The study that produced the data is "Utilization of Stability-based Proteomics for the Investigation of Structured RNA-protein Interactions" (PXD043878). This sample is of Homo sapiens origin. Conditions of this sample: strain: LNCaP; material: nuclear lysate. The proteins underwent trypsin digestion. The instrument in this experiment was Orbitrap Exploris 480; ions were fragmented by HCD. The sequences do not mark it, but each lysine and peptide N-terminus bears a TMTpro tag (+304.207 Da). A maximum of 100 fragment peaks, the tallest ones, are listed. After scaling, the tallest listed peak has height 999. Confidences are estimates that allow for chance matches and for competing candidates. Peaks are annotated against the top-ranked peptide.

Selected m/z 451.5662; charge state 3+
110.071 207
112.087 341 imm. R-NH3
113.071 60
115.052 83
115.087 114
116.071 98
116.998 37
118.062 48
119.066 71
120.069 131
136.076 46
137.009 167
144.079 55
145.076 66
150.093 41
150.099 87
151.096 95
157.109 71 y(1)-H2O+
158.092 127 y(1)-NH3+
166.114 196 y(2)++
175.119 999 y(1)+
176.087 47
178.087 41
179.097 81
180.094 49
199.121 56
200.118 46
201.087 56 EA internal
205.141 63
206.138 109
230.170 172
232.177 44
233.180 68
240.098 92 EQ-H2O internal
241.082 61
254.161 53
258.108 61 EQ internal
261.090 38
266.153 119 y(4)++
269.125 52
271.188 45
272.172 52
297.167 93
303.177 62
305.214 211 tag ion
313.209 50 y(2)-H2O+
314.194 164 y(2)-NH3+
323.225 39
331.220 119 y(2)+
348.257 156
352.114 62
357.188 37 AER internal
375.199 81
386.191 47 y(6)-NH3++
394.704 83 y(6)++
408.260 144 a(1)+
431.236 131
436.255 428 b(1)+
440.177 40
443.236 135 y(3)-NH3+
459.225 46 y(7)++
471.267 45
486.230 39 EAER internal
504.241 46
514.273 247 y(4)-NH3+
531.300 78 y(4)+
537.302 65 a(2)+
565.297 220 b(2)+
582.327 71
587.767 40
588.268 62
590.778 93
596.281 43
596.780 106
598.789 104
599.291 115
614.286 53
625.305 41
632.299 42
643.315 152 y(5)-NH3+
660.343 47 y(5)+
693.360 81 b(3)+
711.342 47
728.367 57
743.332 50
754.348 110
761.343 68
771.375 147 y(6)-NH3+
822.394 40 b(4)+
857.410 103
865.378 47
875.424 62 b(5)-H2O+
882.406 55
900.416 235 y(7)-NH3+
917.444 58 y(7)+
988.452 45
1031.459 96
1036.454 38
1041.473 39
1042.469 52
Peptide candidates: {"MEQEAERR": 0.99}
Modifications: only the fixed ones | Precursor error: -5.3 ppm | Bond coverage: 6 of 7 | Observed mass: 1351.677 Da | Residues whose order the peaks leave open: A5-E6